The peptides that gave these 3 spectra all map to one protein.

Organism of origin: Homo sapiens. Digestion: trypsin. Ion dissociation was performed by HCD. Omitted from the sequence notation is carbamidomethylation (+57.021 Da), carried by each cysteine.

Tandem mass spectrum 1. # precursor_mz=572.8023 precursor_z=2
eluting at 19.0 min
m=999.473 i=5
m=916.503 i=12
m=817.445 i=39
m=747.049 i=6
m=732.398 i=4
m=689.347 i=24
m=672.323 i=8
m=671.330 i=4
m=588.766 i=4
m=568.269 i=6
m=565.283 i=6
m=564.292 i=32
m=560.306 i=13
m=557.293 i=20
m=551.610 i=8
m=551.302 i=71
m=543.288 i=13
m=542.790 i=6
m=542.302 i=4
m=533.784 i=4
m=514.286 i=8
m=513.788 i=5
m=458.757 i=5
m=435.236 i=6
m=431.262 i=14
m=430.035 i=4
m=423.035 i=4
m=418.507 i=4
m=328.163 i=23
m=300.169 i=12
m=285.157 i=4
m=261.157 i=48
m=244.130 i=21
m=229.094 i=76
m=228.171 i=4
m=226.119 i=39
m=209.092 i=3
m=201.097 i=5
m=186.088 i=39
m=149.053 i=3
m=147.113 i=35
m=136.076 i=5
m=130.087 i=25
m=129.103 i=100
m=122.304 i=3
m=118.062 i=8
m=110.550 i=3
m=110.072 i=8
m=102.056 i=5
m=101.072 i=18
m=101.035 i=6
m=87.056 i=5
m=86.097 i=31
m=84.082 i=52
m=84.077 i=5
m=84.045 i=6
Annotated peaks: y1 +K 147.113; y2 +N 261.157; y4 +GI 431.262; y5 +E 560.306; y6 +E 689.347; y7 +K 817.445; y8 +V 916.503; y8^2 458.757; b1 +(carb)-G 101.035; b2 +Q 229.094; b3 +V 328.163; y1-H2O 129.103; y1-NH3 130.087; y2-NH3 244.130; y5-H2O 542.302; y6-H2O 671.330; y6-NH3 672.323; y9-H2O^2 513.788; b5-NH3 568.269; a2 201.097; a3 300.169; prec-NH3^2 564.292; internal VK 228.171; internal GIN 285.157; immonium E-H2O 84.045; immonium K-NH3 84.082; immonium L/I 86.097; immonium N 87.056; immonium Q 101.072; immonium E 102.056
Possible peptides:
  (carb)-GQVKEEGINK (firm)

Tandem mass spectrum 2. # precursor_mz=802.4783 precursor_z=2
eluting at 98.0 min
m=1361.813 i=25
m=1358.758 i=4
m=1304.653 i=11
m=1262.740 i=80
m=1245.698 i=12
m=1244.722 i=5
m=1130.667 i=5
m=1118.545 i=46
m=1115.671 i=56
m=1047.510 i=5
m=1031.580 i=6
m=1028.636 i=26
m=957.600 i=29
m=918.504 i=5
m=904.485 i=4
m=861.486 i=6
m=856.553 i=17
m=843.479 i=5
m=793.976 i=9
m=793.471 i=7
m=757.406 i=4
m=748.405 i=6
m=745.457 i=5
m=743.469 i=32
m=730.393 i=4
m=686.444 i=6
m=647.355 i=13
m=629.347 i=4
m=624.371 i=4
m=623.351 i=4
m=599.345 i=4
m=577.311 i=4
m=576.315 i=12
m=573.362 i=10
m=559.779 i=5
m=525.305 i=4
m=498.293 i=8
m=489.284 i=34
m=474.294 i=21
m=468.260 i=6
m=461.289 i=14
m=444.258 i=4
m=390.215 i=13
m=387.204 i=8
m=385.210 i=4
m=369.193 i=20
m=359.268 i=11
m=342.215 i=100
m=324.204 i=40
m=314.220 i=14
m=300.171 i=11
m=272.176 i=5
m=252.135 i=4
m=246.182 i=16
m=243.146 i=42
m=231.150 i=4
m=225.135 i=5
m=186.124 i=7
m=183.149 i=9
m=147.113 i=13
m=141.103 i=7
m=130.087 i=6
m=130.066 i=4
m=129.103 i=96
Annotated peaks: y1 +K 147.113; y2 +V 246.182; y3 +I 359.268; y4 +D 474.294; y5 +V 573.362; y6 +L 686.444; y7 +G 743.469; y8 +L 856.553; y9 +T 957.600; y10 +A 1028.636; y11 +S 1115.671; y12 +F 1262.740; y13 +V 1361.813; y14^2 +K 745.457; b3 +GGK 243.146; b4 +V 342.215; b5 +F 489.284; b6 +S 576.315; b7 +A 647.355; b8 +T 748.405; b9 +L 861.486; b10 +G 918.504; b11 +L 1031.580; b12 +V 1130.667; b13 +D 1245.698; b13^2 623.351; b14 +I 1358.758; y1-H2O 129.103; y1-NH3 130.087; y12-H2O 1244.722; b3-H2O 225.135; b4-H2O 324.204; b7-H2O 629.347; b8-H2O 730.393; b9-H2O 843.479; a4 314.220; a5 461.289; prec-H2O^2 793.471; internal GK 186.124; internal GLVD 385.210; prec-H2O^2 13C 793.976
Possible peptides:
  GGKVFSATLGLVDIVK (firm)

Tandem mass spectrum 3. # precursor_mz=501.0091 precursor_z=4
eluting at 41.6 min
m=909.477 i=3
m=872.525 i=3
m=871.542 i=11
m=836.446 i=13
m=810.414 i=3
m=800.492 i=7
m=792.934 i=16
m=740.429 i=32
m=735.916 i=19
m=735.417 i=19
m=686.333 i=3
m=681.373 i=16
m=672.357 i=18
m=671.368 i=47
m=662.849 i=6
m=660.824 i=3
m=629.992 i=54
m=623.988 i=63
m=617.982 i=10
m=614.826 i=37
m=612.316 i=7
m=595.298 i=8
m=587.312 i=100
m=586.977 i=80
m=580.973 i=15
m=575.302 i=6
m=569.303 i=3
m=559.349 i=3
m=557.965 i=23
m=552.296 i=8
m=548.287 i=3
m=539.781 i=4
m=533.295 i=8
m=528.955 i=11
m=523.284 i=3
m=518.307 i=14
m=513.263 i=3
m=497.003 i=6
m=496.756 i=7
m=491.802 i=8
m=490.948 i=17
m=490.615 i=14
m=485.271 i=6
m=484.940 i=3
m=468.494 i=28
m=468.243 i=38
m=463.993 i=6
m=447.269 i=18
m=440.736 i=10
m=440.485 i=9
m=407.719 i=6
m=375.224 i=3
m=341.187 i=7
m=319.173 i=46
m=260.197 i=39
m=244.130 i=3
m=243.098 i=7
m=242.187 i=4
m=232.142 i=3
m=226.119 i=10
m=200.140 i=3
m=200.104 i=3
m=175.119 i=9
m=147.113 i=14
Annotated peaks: y1 +R 175.119; y2 +G 232.142; y3 +S 319.173; y4 +K 447.269; y5 +A 518.307; y6 +Y 681.373; y6^2 341.187; y7 +E 810.414; y8 +V 909.477; y9^2 +R 533.295; y10^2 +Y 614.826; y11^2 +L 671.368; y12^2 +K 735.417; y12^3 490.615; y13^2 +D 792.934; y13^3 528.955; y14^2 +S 836.446; y14^3 557.965; y15^3 +S 586.977; y15^4 440.485; y16^3 +E 629.992; b2 +(ac)-AE 243.098; b11^2 660.824; y11-NH3^2 662.849; prec-NH3^4 496.756; internal AK 200.140; internal KL 242.187; internal DK 244.130; internal YRVE 548.287; y15^4 13C 440.736; y12^3 13C 490.948; prec-NH3^4 13C 497.003; y15^3 13C 587.312; y12^2 13C 735.916
Possible peptides:
  (ac)-AESSDKLYRVEYAKSGR (firm)

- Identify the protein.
  Poly [ADP-ribose] polymerase 1 (PARP1, P09874).

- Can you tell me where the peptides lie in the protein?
  AESSDKLYRVEYAKSGR (2-18), GQVKEEGINK (509-518), GGKVFSATLGLVDIVK (549-564).

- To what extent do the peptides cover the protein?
  The peptides cover 43 of the 1014 residues, i.e. 4%.